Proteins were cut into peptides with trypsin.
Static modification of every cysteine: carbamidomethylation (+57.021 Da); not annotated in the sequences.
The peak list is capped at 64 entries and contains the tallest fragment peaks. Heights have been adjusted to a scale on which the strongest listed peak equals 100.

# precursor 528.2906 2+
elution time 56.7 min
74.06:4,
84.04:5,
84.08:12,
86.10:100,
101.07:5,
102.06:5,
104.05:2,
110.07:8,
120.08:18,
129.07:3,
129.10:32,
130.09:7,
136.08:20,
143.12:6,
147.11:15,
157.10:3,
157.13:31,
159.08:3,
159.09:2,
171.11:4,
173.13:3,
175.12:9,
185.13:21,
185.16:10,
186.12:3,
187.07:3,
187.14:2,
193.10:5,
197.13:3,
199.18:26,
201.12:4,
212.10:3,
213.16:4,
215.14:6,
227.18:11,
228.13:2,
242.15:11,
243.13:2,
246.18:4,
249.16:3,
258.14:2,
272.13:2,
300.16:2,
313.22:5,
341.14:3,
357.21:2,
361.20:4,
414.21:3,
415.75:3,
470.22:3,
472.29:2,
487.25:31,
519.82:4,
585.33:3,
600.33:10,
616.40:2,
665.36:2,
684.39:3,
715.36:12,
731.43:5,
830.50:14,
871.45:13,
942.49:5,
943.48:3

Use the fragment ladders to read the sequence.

A neutral mass of 1054.567 Da follows from the precursor at m/z 528.2906 with charge 2+.

y ions in order from the C-terminus, measured from water plus a proton (19.018):
y1 147.11: +128.09 = K
y ion 487.25: +340.14 = an unassigned stretch
y ion 600.33: +113.08 = L/I
y ion 715.36: +115.03 = D
y ion 871.45: +156.09 = a gap (could be R, or G + V, in either order)
y ion 942.49: +71.04 = A
Spacing between the final y ion and MH+: 113.08 = L/I

b series | from N-terminus | start H+ (1.007):
b2 185.13: +184.12 = a gap (could be A + L/I, in either order)
b3 242.15: +57.02 = G

Between the cleavages of b 242.15 and y 715.36, by the precursor mass: 99.07 = V

From these steps alone: LAGVDL{340.14}K. L stands for leucine or isoleucine, which have the same mass.

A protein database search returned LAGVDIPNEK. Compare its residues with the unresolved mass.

340.14: PNE, 340.138 by calculation
Whole peptide: calculated 1054.566 Da, measured 1054.567.

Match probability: 99%
Labelled peaks: 84.04: Imm-E-18 | 84.08: Imm-K-17 | 86.10: Imm-L/I | 101.07: internal-AG-28 | 102.06: Imm-E | 129.07: internal-AG | 129.10: y1-18 | 130.09: y1-17 | 147.11: y1 | 157.10: internal-GV | 157.13: a2 | 185.13: b2 | 212.10: internal-PN | 228.13: internal-AGV | 242.15: b3 | 258.14: y2-18 | 272.13: internal-GVD | 341.14: internal-PNE | 470.22: y4-17 | 487.25: y4 | 600.33: y5 | 715.36: y6 | 871.45: y8 | 942.49: y9